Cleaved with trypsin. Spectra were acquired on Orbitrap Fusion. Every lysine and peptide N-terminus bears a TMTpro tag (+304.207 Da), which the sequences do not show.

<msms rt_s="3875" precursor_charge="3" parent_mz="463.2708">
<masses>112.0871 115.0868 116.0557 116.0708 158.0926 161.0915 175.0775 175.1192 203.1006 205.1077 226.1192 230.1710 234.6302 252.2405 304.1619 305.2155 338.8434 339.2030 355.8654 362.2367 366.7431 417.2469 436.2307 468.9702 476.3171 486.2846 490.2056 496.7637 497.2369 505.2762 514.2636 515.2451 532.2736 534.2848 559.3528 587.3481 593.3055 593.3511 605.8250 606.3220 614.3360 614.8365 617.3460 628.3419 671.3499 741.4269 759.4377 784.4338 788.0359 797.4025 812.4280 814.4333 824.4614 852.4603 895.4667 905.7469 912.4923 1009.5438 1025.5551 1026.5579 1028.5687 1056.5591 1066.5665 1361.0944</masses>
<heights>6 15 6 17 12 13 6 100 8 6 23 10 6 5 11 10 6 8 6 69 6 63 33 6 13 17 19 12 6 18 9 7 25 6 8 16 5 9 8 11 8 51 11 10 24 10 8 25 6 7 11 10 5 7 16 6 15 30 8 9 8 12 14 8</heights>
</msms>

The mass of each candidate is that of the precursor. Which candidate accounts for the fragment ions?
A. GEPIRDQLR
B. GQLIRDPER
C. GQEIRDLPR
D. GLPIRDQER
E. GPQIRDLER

E

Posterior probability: 0.99
Fragment ions: 175.12: y1, 362.24: b1, 417.25: y3, 1009.54: y8-NH3, 784.43: y6-NH3, 532.27: y4, 671.35: y5-NH3, 226.12: int(PQ), 505.28: y8-NH3++, 486.28: b6++, 587.35: b3, 912.49: y7-NH3, 158.09: y1-NH3, 304.16: y2, 305.22: intact tag, 514.26: y4-H2O, 559.35: a3, 339.20: int(PQI), 515.25: y4-NH3, 112.09: immonium R-NH3